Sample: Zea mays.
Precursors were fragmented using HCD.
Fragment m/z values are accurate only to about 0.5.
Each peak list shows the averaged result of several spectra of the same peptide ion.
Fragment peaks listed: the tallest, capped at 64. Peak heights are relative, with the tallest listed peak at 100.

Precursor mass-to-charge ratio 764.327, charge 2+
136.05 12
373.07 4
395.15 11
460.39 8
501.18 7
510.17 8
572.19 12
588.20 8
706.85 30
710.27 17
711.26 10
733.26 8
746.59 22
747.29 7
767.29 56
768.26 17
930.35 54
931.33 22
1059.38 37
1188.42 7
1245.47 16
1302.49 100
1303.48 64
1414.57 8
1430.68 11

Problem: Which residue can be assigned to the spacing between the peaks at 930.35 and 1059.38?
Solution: The match is glutamate (E): gap 129.03, residue mass 129.04.

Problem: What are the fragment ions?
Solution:
395.15 → y3
710.27 → y8
767.29 → y9
930.35 → y10
1059.38 → y11
1188.42 → y12
1245.47 → y13
1302.49 → y14
1430.68 → y15
510.17 → b11++
706.85 → y15-H2O++
733.26 → a7
136.05 → immonium Y
711.26 → y8 13C
768.26 → y9 13C
931.33 → y10 13C
1303.48 → y14 13C

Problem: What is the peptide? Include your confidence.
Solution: PQGGEEYGSGGGGYGR
P(correct): 0.99